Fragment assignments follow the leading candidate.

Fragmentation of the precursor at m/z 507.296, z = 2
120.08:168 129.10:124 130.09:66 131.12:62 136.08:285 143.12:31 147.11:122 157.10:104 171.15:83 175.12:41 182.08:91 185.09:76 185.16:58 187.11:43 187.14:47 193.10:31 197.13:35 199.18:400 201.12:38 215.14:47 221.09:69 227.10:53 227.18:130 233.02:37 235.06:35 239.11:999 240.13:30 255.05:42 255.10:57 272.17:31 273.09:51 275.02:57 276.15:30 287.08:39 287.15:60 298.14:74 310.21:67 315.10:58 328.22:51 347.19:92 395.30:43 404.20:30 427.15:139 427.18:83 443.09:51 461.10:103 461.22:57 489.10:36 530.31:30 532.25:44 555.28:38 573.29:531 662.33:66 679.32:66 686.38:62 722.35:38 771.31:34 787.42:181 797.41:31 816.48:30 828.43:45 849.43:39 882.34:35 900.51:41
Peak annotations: {"y5": 573.29, "a2": 199.18, "y7": 787.42, "b2": 227.18, "y1-H2O": 129.10, "y1": 147.11, "y3": 347.19, "internal PEAE": 427.18, "internal PEA": 298.14, "b3-H2O": 310.21, "y1-NH3": 130.09, "y6": 686.38, "y5²⁺": 287.15, "b3": 328.22, "y8": 900.51, "y5-H2O": 555.28, "y2": 276.15}
Leading candidate: LLTIPEAEK
Confidence: very strong
Also possible: n/a
Theoretical neutral mass: 1012.5805 Da
Intensity explained: 37%
Bond coverage: 7 of 8
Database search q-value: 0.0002
From protein: Cullin-associated NEDD8-dissociated protein 1 (CAND1, Q86VP6)
Residues: 1183-1191
Taxon: Homo sapiens
Precursor neutral mass: 1012.577 Da
Termini: one end was not made by the enzyme
Order taken from the database: P5-E6

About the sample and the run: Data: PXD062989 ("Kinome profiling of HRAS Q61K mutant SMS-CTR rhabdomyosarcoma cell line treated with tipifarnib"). The sample originates from Homo sapiens. The protease here was trypsin. Run on Q Exactive HF, fragmented with HCD.